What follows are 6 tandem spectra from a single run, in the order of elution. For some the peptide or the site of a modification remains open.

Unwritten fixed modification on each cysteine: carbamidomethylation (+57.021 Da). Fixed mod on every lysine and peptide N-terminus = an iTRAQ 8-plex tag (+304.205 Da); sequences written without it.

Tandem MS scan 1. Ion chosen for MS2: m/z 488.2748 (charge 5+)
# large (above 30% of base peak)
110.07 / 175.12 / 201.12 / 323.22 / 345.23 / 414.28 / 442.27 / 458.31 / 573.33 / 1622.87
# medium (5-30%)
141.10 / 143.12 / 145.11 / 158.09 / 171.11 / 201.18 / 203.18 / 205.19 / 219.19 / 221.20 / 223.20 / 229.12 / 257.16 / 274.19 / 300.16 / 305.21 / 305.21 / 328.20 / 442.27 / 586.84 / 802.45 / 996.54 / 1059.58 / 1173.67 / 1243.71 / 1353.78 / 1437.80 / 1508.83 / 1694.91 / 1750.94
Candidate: HAQPGGALLDVLHLHDVLAR with an M+1 precursor (medium)
Fragment ions:
110.07,imm. H
158.09,y(1)-NH3
175.12,y(1)
201.12,int. LD-CO
229.12,int. LD
257.16,b(2) 2+
305.21,cleaved tag
414.28,a(1)
442.27,b(1)
458.31,y(4)
573.33,y(5)

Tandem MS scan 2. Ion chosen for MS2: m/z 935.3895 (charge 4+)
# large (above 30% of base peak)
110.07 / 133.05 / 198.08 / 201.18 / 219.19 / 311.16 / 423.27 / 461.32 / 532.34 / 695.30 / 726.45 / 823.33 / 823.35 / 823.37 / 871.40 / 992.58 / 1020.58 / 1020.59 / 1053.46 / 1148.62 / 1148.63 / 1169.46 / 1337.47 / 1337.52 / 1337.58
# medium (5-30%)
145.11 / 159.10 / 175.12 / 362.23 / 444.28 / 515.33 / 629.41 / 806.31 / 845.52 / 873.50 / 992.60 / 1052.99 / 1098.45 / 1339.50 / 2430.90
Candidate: RAPPFFQCTCGDTFDHCPAACN[Deamidated]QCVCTR (fairly high)
Fragment ions:
110.07,imm. H
175.12,y(1)
461.32,b(1)
532.34,b(2)
629.41,b(3)
695.30,y(5)
726.45,b(4)
823.35,y(6)
871.40,b(12) 2+
992.60,a(6)
1020.59,b(6)
1052.99,b(15) 2+
1169.46,y(9)
1337.52,y(11)
2430.90,y(20)

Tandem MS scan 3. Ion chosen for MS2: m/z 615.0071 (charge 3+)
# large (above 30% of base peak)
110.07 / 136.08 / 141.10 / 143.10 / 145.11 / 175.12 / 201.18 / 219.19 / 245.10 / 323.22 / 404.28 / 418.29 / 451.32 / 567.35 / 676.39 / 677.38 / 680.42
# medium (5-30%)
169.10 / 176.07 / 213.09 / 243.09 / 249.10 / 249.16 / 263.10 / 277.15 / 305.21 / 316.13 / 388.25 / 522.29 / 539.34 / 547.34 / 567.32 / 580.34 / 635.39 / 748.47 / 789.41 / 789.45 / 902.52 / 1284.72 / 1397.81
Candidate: LEGGQLYTPAYVAR with an M+1 precursor (very low)
Fragment ions:
136.08,imm. Y
175.12,y(1)
305.21,cleaved tag
418.29,b(1)
547.34,b(2)
789.45,b(5)
902.52,b(6)

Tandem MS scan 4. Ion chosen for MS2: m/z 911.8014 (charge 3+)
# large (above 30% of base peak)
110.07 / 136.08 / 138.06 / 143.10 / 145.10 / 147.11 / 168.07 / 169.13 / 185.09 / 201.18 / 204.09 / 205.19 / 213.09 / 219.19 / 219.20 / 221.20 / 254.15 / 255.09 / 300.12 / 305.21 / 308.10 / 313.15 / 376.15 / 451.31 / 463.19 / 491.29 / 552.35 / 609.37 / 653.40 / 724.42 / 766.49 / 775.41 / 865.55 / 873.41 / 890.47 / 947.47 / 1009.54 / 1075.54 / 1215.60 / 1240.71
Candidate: WGLNN[Deamidated]GQACVSPDYVITTK with an M+1 precursor (fairly high)
Fragment ions:
136.08,imm. Y
300.12,int. SPD
305.21,cleaved tag
376.15,int. PDY
451.31,y(1)
491.29,b(1)
552.35,y(2)
653.40,y(3)
766.49,y(4)
865.55,y(5)
890.47,b(5)
947.47,b(6)
1075.54,b(7)
1240.71,y(8)

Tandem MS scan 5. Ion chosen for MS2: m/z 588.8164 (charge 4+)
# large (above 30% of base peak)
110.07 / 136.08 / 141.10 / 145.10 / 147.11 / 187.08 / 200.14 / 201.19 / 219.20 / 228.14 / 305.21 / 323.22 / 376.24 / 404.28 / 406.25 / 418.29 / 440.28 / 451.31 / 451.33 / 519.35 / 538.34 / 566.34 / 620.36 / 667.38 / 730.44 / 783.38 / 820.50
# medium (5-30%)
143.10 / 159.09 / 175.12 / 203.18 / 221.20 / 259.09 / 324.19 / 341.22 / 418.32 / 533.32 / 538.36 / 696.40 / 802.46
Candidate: TLQTAVGVFGGEGYTDK with an M+1 precursor (medium)
Fragment ions:
136.08,imm. Y
305.21,cleaved tag
406.25,b(1)
451.33,y(1)
519.35,b(2)
566.34,y(2)
667.38,y(3)
730.44,b(4)-H2O
802.46,b(5)-NH3

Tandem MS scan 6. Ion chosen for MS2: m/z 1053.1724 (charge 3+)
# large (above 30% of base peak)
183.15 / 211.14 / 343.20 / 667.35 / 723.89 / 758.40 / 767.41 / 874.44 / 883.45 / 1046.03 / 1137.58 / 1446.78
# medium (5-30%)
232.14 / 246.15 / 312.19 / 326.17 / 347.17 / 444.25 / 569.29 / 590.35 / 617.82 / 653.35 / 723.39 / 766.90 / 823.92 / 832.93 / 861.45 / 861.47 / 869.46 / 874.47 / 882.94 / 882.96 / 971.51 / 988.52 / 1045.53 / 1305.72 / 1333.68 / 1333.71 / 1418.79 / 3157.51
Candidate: LGTMGEYGTPNIDIEEGYITITHN[Deamidated]GR with an M+1 precursor (very low) or GIDFHVVSSHCGENFFLICSCLVR (very low) or LGTMGEYGTPN[Deamidated]IDIEEGYITITHN[Deamidated]GR (very low)
Fragment ions under the best match:
232.14,y(2)
347.17,y(3)

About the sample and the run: Biological source: Arachis hypogaea. Experimental condition: run type: fraction series; material: shell; extract: high-pH reversed-phase peptide fraction; itraq channels: mixed treatment conditions. Digestion protease: trypsin. Instrument = TripleTOF 5600.